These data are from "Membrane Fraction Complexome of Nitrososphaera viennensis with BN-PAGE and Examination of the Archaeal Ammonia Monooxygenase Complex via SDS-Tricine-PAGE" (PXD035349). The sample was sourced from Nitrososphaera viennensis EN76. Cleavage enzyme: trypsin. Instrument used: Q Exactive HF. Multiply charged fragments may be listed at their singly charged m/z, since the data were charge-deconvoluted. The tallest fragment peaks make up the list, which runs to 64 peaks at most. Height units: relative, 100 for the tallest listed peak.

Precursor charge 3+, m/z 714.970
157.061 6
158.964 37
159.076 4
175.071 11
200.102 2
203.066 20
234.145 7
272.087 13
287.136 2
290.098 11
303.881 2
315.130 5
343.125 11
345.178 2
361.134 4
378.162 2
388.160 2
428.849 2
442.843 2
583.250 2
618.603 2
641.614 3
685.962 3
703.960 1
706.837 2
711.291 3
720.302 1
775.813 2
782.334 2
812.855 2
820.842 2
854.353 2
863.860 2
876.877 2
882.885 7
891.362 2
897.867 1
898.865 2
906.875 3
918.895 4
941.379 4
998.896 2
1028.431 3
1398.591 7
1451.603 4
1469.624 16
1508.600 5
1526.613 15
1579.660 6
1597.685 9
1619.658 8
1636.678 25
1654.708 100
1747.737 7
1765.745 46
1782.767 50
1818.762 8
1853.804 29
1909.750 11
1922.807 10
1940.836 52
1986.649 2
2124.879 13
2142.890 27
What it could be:
  SDSAQGQAAASQQQQQQESK and a calcium ion in place of two protons (+37.947 Da), position not fixed by the fragments | tentative, 40%
Precursor neutral mass: 2141.888 Da
Peak assignments: 1654.708 y15, 1940.836 y18, 1782.767 y16, 1765.745 y16-NH3, 1853.804 y17, 2142.890 precursor, 203.066 b2, 1469.624 y13, 272.087 b3-H2O, 290.098 b3, 343.125 b4-H2O, 175.071 a2, 1909.750 b18, 1597.685 y14, 234.145 y2, 882.885 y16-H2O++, 1398.591 y12, 918.895 y17-NH3++, 159.076 int. SA, 361.134 b4, 1028.431 y19++, 685.962 y19+++, 200.102 int. AQ, 618.603 y17+++, 287.136 int. SAQ